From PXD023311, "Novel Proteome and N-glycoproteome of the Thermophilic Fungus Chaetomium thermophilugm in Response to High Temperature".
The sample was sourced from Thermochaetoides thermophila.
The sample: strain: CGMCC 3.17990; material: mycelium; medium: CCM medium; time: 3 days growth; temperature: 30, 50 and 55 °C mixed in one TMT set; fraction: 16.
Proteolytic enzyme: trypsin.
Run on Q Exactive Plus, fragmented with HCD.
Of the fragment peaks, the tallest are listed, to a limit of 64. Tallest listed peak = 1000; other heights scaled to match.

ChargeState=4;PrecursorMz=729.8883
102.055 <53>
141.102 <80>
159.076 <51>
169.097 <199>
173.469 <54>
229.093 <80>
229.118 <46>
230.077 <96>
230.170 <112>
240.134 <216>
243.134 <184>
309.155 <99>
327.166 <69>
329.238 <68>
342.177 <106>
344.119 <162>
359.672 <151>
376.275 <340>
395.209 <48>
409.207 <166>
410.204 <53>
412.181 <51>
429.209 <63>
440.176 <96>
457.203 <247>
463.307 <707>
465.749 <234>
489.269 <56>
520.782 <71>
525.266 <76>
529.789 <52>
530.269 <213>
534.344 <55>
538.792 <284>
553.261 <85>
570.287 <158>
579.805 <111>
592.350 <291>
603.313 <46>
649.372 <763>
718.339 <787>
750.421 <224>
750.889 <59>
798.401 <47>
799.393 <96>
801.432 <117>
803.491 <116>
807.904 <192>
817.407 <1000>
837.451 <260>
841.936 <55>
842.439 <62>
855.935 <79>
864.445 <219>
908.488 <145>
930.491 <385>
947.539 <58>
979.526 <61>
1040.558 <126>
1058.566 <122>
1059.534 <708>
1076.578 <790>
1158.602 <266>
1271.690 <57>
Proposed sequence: (tmt)-VC(cam)NDVLEVLDNNLIPAASTGESK(tmt)
Posterior probability: 99%
PTMs: a TMT 6/10/11-plex tag on the N-terminus, carbamidomethylation on C2 and a TMT 6/10/11-plex tag on K23
Theoretical neutral mass: 2915.5316 Da
Mass error: -2.6 ppm
Intensity explained: 76%
Bond coverage: 18 of 22
Source protein: 14-3-3 domain-containing protein (CTHT_0054160, G0SBN0)
Position in protein: 97-119
Protein's organism: Chaetomium thermophilum
Observed mass: 2915.524 Da
Peaks accounted for:
102.055 <53> [Imm-E]
141.102 <80> [internal PA-CO]
159.076 <51> [internal AS]
169.097 <199> [internal PA]
173.469 <54> [n/a]
229.093 <80> [internal NN]
229.118 <46> [internal EV]
230.077 <96> [internal ND]
230.170 <112> [tag ion]
240.134 <216> [internal PAA]
243.134 <184> [internal LE]
309.155 <99> [n/a]
327.166 <69> [internal PAAS]
329.238 <68> [b1]
342.177 <106> [internal NNL]
344.119 <162> [internal DNN]
359.672 <151> [n/a]
376.275 <340> [y1]
395.209 <48> [n/a]
409.207 <166> [n/a]
410.204 <53> [n/a]
412.181 <51> [n/a]
429.209 <63> [n/a]
440.176 <96> [n/a]
457.203 <247> [internal LDNN]
463.307 <707> [y2]
465.749 <234> [n/a]
489.269 <56> [b2]
520.782 <71> [n/a]
525.266 <76> [n/a]
529.789 <52> [y9-H2O++]
530.269 <213> [n/a]
534.344 <55> [n/a]
538.792 <284> [y9++]
553.261 <85> [n/a]
570.287 <158> [n/a]
579.805 <111> [n/a]
592.350 <291> [y3]
603.313 <46> [b3]
649.372 <763> [y4]
718.339 <787> [b4]
750.421 <224> [y5]
750.889 <59> [n/a]
798.401 <47> [n/a]
799.393 <96> [b5-H2O]
801.432 <117> [n/a]
803.491 <116> [n/a]
807.904 <192> [n/a]
817.407 <1000> [b5]
837.451 <260> [y6]
841.936 <55> [n/a]
842.439 <62> [n/a]
855.935 <79> [n/a]
864.445 <219> [n/a]
908.488 <145> [y7]
930.491 <385> [b6]
947.539 <58> [n/a]
979.526 <61> [y8]
1040.558 <126> [n/a]
1058.566 <122> [y9-H2O]
1059.534 <708> [b7]
1076.578 <790> [y9]
1158.602 <266> [b8]
1271.690 <57> [b9]